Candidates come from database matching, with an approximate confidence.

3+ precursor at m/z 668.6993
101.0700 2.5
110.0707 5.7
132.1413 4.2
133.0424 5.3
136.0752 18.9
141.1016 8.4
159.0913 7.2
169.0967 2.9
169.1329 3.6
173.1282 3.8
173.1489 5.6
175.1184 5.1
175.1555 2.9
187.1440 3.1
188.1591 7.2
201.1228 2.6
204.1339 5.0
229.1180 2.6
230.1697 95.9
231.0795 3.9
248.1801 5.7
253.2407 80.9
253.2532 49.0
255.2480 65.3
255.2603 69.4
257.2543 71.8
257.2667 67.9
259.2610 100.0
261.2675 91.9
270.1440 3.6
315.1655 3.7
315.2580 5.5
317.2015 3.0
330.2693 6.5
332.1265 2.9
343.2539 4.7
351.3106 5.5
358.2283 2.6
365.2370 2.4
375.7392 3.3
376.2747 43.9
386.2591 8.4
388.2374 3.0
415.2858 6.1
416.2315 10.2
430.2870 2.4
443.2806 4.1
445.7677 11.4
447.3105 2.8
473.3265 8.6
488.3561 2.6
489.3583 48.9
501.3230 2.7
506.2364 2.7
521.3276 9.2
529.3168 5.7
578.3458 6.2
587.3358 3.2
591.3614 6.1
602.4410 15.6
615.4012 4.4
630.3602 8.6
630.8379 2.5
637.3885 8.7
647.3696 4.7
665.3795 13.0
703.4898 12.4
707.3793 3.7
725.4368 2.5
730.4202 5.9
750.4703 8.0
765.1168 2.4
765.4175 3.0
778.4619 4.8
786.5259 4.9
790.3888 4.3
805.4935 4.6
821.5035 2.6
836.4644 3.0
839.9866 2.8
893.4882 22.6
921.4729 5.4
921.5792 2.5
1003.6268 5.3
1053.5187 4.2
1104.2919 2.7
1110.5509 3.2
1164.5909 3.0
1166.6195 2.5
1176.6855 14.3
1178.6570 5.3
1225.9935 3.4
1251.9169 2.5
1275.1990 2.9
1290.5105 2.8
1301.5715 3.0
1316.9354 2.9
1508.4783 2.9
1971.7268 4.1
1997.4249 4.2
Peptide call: YK[TMT6plex]GSIDC[Carbamidomethyl]TM[Oxidation]TIIK[TMT6plex] (prob. 0.99)
Mods: a TMT 6/10/11-plex tag on K2, carbamidomethylation on C7, oxidation on M9 and a TMT 6/10/11-plex tag on K13; Theoretical neutral mass: 2003.0837 Da; Explained intensity: 26%; Backbone bonds with an ion: 10 of 12; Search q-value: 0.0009; From protein: ADP/ATP translocase (MGAL_10B012675, A0A8B6GV47); Protein positions: 247-259; Species: Mytilus galloprovincialis; Order not fixed by the main ion series: Y1-K2, T8-M9
Explained peaks: y1 376.27; y2 489.36; y3 602.44; y4 703.49; b2 521.33; b3 578.35; b4 665.38; b5 778.46; b6 893.49; b7 1053.52; y5-64 786.53; b4-18 647.37; a4 637.39; a5 750.47; immonium C(cam) 133.04; immonium Y 136.08; whole tag 230.17

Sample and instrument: This sample is of Mytilus galloprovincialis origin. Sample details: material: oocytes; multiplexed conditions: seawater control, DMSO 1.5 M, ethylene glycol 1.5 M, each cryoprotectant with flash freezing or monitored slow freezing; fraction: 5. Cleavage enzyme: trypsin. Acquisition instrument: LTQ Orbitrap Elite.